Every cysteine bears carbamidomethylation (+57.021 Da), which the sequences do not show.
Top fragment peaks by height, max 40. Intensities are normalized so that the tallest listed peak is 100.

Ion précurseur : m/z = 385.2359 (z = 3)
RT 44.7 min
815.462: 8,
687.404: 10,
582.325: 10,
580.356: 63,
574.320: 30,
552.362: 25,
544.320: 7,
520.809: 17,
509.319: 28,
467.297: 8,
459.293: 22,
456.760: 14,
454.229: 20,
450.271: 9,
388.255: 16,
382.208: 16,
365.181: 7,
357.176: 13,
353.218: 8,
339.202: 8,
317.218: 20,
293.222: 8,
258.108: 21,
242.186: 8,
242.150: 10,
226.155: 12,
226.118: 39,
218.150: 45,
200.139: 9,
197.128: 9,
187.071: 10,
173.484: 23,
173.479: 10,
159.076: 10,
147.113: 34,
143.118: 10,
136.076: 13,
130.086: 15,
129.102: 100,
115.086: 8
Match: LKPQIDAAVAK, 99%
Modified residues: none | Explained intensity: 58% | Bonds covered: 10 of 10 | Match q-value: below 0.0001 | Protein match: Dienelactone hydrolase domain-containing protein (CHLRE_16g679800v5, A0A2K3CV50) | Location: 107-117 | Taxon: Chlamydomonas reinhardtii | Order not shown by the fragments: none
Peak identities: 129.102 = y1-18; 130.086 = y1-17; 147.113 = y1; 200.139 = y2-18; 218.150 = y2; 242.150 = internal AAV; 242.186 = b2; 258.108 = internal DAA; 317.218 = y3; 339.202 = b6-18^2+; 357.176 = internal QID; 388.255 = y4; 450.271 = b4-17; 454.229 = internal PQID; 456.760 = y9^2+; 459.293 = y5; 467.297 = b4; 520.809 = y10^2+; 574.320 = y6; 687.404 = y7; 815.462 = y8

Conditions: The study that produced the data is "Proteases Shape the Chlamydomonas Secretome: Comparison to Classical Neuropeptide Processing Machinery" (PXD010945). The biological material was derived from Chlamydomonas reinhardtii. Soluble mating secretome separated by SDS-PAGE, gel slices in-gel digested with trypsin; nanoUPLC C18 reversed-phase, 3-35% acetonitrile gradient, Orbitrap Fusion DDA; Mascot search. Proteolytic enzyme: trypsin. The instrument was Orbitrap Fusion, and the fragmentation method was HCD.